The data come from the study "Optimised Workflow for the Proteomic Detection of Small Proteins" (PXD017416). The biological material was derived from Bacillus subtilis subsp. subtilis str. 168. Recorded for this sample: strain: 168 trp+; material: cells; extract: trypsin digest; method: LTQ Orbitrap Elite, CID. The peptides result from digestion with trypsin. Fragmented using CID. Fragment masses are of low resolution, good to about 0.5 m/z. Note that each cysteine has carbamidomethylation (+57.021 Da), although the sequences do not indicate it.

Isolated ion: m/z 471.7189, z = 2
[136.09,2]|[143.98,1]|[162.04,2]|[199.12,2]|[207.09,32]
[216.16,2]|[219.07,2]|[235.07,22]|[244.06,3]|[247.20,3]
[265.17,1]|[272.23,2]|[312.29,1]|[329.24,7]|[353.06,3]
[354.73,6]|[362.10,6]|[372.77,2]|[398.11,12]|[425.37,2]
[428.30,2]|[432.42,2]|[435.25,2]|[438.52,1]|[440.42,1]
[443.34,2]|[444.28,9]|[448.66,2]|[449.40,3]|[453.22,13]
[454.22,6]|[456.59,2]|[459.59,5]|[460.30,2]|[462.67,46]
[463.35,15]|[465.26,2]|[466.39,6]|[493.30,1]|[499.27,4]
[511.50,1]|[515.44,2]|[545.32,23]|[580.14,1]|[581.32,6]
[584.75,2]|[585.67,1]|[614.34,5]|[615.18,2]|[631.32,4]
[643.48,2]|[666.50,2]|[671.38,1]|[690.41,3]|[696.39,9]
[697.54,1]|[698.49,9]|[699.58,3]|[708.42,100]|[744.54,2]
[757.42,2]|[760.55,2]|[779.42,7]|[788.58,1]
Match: AYYTDGPR
Match confidence: leaning
Lower-ranked matches: SFYTDGPR - doubtful
Peaks accounted for (first sequence):
a2	207.09
b2	235.07
y3	329.24
y6(2+)	354.73
b3	398.11
y4	444.28
precursor-H2O(2+)	462.67
b4	499.27
y5	545.32
b5	614.34
b5+i	615.18
y6-H2O	690.41
y6	708.42